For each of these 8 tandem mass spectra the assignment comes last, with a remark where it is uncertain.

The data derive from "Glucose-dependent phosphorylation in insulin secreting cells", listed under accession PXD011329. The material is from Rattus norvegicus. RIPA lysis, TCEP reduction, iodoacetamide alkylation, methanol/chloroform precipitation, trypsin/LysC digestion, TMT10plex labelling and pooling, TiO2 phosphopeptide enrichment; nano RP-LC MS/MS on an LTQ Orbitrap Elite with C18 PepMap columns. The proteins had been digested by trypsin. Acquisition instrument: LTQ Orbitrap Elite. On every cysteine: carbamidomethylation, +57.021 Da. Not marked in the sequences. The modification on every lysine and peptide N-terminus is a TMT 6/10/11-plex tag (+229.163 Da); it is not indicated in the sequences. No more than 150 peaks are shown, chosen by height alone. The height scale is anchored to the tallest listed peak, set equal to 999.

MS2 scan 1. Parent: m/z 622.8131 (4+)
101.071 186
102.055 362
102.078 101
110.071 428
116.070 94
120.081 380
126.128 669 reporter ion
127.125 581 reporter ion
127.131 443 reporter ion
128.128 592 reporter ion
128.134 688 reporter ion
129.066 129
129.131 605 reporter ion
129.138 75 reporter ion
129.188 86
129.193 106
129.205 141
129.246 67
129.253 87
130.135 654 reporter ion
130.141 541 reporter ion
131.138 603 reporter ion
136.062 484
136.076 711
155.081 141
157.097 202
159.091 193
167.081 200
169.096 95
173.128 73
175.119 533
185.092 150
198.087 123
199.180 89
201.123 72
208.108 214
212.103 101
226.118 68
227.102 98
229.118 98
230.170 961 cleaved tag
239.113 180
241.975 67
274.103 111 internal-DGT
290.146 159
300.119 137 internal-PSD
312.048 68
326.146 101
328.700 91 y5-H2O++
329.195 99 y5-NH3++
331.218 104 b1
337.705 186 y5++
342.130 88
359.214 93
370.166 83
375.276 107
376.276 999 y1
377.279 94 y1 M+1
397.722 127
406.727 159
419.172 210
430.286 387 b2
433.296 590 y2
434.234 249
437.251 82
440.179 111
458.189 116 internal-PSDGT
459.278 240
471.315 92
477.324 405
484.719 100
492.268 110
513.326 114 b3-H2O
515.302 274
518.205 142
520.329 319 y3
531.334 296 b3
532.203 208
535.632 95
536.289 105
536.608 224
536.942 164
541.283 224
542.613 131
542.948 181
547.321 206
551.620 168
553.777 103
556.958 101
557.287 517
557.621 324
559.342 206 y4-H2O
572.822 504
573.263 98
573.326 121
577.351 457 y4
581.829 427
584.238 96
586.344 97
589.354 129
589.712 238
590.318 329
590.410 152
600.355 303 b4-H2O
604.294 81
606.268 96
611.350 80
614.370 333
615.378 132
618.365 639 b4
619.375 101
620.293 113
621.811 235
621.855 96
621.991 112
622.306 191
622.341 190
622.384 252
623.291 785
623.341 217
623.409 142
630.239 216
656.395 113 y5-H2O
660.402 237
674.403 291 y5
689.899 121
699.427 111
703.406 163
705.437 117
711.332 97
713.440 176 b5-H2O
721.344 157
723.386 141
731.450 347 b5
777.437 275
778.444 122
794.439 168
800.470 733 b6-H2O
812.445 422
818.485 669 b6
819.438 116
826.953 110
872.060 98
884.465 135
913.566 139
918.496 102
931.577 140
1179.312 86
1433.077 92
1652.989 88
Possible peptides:
  TVTSLSLPSDGTGDSS[Phospho]PGSGK: 65%
  TVTSLSLPSDGTGDS[Phospho]SPGSGK: 15%
  TVTSLSLPS[Phospho]DGTGDSSPGSGK: 10%
The fragments leave the site open.
Protein: GPRIN family member 3 (Gprin3, A0ABK0LZG4)

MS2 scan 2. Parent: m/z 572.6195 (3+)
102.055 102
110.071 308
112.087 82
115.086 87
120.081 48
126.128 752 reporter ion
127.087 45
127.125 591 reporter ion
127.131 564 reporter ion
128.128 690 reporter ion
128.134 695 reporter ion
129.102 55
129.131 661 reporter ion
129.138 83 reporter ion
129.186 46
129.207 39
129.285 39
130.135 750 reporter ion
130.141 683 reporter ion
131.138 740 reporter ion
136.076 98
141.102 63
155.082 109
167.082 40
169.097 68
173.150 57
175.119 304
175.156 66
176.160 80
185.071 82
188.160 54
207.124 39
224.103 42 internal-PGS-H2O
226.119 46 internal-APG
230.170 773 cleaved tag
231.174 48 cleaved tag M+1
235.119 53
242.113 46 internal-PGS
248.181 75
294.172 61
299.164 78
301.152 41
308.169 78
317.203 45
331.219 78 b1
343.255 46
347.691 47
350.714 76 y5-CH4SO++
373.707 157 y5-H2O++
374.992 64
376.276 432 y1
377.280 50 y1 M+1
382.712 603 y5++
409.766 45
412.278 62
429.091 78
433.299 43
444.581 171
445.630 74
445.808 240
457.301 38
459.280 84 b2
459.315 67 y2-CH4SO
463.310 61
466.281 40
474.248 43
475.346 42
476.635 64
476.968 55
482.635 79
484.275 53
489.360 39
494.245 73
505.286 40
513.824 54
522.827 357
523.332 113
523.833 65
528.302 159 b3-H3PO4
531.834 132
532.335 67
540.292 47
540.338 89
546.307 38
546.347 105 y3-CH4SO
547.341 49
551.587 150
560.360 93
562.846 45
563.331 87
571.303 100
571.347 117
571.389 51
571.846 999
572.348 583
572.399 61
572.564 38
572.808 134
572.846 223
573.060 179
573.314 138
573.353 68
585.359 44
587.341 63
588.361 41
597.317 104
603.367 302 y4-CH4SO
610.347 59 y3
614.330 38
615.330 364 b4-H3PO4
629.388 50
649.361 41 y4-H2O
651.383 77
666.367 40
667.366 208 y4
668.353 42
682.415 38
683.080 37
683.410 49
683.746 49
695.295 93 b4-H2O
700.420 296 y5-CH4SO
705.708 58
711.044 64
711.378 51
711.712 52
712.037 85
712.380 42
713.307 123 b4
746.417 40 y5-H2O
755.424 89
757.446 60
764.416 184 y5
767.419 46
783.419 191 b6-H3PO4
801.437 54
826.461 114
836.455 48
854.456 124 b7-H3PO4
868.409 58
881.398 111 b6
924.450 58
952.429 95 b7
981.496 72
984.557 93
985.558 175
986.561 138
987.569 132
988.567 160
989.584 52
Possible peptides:
  TQS[Phospho]SPAAPGSM[Oxidation]K: 80%
  TQSS[Phospho]PAAPGSM[Oxidation]K: 20%
The fragments leave the site open.
Protein: Histone deacetylase (Hdac5, A0A8I6G4R8)

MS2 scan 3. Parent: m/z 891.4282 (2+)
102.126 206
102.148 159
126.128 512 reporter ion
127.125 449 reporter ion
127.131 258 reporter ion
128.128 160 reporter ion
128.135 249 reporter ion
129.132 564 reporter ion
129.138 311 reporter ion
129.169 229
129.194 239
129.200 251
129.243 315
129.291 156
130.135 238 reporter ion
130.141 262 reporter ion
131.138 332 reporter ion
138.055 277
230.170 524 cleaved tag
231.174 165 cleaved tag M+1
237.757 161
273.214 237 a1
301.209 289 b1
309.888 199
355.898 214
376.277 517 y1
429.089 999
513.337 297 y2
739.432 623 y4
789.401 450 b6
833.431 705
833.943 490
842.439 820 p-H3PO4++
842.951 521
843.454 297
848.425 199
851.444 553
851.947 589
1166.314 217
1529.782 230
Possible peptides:
  AQSGTDSS[Phospho]PEHK: 65%
  AQSGTDS[Phospho]SPEHK: 25%
The fragments leave the site open.
Protein: Serine/arginine repetitive matrix 2 (Srrm2, A0A8I6A2Y2)

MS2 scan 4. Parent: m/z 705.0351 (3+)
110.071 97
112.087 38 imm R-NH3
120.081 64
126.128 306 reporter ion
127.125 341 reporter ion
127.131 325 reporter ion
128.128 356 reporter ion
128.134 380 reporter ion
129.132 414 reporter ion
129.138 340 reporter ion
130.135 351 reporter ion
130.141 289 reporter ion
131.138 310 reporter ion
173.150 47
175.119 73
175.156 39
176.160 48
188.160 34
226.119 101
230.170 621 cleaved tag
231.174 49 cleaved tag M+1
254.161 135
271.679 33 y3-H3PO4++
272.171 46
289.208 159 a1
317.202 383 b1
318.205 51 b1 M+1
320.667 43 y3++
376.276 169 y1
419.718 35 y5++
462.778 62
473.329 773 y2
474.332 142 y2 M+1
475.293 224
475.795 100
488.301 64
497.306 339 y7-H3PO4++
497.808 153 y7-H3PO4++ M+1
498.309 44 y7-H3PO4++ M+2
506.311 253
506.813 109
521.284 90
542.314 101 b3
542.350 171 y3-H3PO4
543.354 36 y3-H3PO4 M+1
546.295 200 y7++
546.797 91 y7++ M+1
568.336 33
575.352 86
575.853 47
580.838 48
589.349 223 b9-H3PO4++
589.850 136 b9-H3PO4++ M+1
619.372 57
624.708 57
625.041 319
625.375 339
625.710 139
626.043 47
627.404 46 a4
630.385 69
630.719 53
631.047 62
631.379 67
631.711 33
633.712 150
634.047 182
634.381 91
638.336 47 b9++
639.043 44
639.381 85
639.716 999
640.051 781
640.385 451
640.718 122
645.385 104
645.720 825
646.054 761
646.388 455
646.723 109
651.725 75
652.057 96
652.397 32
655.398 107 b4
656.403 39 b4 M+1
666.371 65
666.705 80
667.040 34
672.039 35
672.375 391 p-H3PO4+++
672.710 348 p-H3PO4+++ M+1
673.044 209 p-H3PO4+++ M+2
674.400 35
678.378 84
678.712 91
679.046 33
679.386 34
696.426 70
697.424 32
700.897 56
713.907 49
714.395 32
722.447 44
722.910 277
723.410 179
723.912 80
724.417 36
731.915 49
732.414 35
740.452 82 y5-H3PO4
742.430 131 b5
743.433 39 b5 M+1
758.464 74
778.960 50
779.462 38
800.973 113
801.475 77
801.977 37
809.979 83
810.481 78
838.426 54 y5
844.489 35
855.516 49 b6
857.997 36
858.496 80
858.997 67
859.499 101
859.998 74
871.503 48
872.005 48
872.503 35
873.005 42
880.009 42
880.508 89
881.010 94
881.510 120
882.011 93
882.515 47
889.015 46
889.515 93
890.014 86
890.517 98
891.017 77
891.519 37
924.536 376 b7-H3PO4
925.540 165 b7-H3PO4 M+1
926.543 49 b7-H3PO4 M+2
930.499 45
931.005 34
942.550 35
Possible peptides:
  SPQLSLS[Phospho]PRPTS[Phospho]PK: 99%
Chemical formula: C81[13C]8H153N21[15N]2O31P2
Share of listed intensity explained: 44%
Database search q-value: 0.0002
Protein: WIZ zinc finger (Wiz, A0A8I5ZPR7)

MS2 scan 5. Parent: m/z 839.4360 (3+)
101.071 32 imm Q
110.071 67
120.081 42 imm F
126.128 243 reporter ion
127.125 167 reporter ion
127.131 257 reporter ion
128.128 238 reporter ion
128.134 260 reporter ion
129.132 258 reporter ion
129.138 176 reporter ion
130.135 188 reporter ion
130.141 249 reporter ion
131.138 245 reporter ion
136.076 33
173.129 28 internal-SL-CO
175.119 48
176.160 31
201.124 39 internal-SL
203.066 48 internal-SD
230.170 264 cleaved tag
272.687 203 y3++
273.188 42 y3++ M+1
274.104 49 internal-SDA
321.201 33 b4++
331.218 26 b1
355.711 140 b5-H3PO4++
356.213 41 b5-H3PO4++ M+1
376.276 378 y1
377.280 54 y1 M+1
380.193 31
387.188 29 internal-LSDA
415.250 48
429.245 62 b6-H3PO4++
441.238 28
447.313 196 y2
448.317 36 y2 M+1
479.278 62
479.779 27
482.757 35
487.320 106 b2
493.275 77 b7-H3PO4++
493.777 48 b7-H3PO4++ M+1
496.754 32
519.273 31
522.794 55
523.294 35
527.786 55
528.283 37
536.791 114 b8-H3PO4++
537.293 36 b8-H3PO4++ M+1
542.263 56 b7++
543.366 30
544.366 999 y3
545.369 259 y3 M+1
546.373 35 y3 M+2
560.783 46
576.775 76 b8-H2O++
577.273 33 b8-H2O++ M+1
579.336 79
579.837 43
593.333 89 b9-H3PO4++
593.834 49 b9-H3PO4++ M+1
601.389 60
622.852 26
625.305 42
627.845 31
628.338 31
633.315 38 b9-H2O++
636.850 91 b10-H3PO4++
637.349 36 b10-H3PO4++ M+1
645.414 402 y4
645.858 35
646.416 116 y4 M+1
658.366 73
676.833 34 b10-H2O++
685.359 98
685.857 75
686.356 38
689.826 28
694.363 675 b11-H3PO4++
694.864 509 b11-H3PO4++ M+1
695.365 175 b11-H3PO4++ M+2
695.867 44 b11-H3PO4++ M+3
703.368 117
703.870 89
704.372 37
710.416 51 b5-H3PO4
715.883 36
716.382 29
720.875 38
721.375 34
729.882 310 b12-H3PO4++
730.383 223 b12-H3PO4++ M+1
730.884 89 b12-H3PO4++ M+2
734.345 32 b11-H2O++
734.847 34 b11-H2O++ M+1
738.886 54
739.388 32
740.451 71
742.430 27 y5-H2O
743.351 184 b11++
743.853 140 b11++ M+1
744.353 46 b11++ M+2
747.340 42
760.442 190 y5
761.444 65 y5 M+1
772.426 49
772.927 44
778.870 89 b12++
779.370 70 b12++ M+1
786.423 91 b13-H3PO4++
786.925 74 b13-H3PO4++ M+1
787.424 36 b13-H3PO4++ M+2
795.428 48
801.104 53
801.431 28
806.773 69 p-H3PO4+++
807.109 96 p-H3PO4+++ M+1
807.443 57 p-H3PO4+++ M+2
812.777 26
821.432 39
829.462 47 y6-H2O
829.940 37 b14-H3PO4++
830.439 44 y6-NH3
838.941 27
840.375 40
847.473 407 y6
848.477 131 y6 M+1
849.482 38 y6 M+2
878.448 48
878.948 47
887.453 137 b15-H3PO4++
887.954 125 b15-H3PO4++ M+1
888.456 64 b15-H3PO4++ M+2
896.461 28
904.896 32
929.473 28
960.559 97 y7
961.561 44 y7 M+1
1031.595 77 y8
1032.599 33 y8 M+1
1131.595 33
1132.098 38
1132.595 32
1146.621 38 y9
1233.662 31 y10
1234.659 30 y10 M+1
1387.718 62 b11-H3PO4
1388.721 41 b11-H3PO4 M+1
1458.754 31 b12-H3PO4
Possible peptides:
  TRPGS[Phospho]FQSLSDALSDTPAK: 99%
Chemical formula: C100[13C]8H177N26[15N]2O38P
Share of listed intensity explained: 82%
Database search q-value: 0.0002

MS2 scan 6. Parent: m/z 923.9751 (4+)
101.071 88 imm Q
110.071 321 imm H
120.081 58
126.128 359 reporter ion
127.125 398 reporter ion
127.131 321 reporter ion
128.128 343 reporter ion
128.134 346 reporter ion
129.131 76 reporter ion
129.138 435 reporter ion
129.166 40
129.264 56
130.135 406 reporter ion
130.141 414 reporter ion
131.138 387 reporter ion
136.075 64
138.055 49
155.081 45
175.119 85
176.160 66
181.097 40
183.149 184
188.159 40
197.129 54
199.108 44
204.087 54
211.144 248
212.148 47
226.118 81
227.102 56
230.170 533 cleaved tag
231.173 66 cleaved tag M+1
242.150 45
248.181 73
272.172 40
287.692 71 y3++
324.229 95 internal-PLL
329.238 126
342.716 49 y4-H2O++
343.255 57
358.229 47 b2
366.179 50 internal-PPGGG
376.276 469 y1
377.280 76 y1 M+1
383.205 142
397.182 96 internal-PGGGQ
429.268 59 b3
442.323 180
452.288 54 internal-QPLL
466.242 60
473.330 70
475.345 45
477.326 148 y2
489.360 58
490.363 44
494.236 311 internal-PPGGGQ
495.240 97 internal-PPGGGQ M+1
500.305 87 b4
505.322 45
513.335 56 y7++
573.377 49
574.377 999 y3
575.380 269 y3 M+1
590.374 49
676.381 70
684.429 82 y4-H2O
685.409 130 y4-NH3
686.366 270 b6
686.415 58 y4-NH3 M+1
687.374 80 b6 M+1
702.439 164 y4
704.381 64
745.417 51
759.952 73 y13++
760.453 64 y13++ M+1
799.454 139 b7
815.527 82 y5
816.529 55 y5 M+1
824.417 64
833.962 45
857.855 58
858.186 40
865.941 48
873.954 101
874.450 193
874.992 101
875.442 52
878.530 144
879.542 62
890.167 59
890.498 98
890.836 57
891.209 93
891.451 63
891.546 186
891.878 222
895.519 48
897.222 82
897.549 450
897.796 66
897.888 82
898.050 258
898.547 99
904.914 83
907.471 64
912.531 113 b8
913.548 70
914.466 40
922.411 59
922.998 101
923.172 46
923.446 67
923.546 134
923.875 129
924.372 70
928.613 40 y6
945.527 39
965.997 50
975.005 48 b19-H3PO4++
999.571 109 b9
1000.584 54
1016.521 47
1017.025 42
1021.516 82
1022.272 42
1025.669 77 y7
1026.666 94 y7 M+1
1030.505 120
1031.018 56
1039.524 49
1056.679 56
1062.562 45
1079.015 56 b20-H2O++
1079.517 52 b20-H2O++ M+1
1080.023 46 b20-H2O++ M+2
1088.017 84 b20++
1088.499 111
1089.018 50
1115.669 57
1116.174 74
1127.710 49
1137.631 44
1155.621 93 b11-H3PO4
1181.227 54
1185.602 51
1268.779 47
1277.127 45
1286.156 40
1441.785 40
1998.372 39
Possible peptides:
  GAAAADLLSSS[Phospho]PESQHGGTQPPGGGQPLLQPTK: 65%
  GAAAADLLSS[Phospho]SPESQHGGTQPPGGGQPLLQPTK: 20%
  GAAAADLLSSSPES[Phospho]QHGGTQPPGGGQPLLQPTK: 10%
The fragments leave the site open.
Protein: Tyrosine-protein phosphatase non-receptor type 23 (Ptpn23, O88902)

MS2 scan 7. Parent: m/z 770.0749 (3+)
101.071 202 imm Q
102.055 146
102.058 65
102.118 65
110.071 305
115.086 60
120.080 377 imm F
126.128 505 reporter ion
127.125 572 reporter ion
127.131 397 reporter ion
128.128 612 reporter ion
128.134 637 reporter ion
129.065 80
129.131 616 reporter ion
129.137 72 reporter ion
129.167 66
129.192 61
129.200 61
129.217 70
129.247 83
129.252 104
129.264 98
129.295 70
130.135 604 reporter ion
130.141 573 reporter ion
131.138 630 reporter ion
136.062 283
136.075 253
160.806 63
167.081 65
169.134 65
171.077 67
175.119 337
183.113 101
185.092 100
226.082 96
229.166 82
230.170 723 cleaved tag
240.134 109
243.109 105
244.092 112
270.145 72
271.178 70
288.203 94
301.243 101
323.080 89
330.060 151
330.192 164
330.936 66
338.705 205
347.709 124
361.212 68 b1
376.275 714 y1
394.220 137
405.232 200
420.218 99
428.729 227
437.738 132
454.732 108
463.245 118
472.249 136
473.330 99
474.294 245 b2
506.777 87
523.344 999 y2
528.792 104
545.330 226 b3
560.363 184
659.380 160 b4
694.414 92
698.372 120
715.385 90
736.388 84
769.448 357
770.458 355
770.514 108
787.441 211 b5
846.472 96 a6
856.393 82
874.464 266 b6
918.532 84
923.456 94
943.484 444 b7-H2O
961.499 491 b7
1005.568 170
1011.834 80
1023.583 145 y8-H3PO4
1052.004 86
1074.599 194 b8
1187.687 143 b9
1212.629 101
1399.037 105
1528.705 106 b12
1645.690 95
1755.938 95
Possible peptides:
  MLANQSSLLSSS[Phospho]SGIFK: 30%
  MLANQSSLLSSSS[Phospho]GIFK: 25%
  MLANQSSLLSS[Phospho]SSGIFK: 20%
  MLANQSSLLS[Phospho]SSSGIFK: 20%
The fragments leave the site open.
Protein: Monocarboxylate transporter 10 (Slc16a10, Q91Y77)

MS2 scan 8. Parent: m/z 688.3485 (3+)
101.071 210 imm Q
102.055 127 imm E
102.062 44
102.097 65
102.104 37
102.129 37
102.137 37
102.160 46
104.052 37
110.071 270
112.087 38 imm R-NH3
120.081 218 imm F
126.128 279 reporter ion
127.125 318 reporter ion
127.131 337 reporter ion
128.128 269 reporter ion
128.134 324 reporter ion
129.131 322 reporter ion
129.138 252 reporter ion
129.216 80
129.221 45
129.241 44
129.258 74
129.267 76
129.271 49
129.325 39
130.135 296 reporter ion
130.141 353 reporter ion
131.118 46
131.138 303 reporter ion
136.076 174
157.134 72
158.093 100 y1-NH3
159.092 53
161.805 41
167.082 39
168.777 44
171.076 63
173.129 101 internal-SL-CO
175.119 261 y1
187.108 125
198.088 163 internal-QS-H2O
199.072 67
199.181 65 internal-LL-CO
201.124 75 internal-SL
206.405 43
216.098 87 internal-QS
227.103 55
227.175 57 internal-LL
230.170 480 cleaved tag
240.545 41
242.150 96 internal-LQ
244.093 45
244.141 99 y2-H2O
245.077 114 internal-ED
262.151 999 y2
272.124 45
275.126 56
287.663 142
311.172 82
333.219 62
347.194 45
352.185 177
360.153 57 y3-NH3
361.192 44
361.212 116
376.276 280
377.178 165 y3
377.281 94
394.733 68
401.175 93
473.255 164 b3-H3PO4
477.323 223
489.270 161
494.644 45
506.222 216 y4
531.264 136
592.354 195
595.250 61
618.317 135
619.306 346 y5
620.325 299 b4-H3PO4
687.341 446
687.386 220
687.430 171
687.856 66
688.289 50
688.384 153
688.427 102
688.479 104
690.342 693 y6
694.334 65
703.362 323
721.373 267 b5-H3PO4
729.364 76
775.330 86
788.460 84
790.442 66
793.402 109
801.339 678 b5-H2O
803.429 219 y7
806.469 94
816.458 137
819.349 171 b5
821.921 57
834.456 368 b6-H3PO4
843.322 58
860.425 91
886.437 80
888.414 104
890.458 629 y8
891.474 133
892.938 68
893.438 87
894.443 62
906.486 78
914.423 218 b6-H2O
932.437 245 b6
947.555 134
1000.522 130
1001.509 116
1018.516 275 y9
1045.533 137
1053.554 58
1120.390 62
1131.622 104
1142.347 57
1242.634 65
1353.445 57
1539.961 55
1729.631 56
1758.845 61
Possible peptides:
  SSS[Phospho]FTLLQSLAIEDSR: 50%
  SS[Phospho]SFTLLQSLAIEDSR: 40%
  S[Phospho]SSFTLLQSLAIEDSR: 10%
The fragments leave the site open.
Protein: HECT domain E3 ubiquitin protein ligase 4 (Hectd4, A0A8I5ZZM0)